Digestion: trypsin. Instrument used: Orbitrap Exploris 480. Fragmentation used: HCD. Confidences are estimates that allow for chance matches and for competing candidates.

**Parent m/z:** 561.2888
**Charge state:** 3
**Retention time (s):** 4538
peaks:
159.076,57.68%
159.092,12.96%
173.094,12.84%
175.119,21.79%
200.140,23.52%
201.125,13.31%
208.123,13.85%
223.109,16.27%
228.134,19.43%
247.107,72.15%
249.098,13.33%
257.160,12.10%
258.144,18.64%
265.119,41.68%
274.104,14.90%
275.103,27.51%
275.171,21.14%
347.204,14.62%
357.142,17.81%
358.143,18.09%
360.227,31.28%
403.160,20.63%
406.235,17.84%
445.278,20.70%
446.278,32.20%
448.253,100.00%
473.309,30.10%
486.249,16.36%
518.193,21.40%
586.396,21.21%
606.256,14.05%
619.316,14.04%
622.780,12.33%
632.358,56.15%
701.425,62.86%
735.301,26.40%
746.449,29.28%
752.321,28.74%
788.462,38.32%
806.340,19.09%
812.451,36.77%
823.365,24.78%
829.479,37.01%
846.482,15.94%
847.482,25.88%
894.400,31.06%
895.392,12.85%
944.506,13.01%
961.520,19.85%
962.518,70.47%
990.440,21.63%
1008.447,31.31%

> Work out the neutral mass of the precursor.
1680.845 Da, where the mass equals 3 times (m/z − 1.00728).

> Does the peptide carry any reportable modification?
No reportable modification.

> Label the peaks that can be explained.
y1 +R = 175.12, y3 +AT = 347.20, y4 +T = 448.25, y7 +NIL = 788.46, b6 = 752.32, b7 +A = 823.37, b8 +A = 894.40, b9 +N = 1008.45, b2-NH3 = 249.10, b5-NH3 = 606.26, b6-NH3 = 735.30, b7-NH3 = 806.34, b9-H2O = 990.44

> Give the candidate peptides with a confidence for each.
QHEVEEAANILTATR
How sure: confident
Apparently also in the isolation window: EYQDLLNVK/2 at m/z 561.30, with y3 = 360.23, y4 = 473.31, y5 = 586.40, y6 = 701.43, y7 = 829.48